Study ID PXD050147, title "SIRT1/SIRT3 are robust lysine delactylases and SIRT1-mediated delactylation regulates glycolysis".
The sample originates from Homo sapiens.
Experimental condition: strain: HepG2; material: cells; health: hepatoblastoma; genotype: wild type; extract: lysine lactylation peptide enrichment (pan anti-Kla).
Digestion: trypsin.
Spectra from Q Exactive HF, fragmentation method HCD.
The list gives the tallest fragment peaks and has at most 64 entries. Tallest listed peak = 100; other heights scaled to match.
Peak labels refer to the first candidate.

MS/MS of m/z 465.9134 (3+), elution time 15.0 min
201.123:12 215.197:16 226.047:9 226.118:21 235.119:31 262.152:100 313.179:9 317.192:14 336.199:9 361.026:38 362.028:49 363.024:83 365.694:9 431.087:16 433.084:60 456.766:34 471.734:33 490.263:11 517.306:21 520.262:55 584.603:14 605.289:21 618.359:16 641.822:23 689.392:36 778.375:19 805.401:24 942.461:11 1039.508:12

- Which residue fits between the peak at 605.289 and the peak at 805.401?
  Gap 200.112: lysine (K) with lactylation, residue mass 200.116.

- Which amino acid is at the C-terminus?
  R, that is, arginine.

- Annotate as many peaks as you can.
  262.152 [y2 +SR] | 490.263 [y4 +LD] | 605.289 [y5 +D] | 805.401 [y6 +K[Lactyl]] | 942.461 [y7 +H] | 471.734 [y7 2+] | 1039.508 [y8 +P] | 520.262 [y8 2+] | 641.822 [y10 2+ +DK] | 201.123 [a2] | 778.375 [internal-PHK[Lactyl]DLD]

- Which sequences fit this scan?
  LDKPHK[Lactyl]DLDSR
Confidence in the match: very likely, 90%

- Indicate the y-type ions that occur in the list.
  y2, y4, y5, y6, y7, y8 and y10.

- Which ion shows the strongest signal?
  The peak at m/z 262.152 is assigned to y2, which represents the last 2 residues (SR), charge 1+.

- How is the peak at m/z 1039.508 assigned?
  Peak at m/z 1039.508, assigned y8: the last 8 residues (PHKDLDSR), charge 1+.

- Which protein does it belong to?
  Zinc finger MYM-type protein 4 (ZMYM4, Q5VZL5), residues 183 to 193.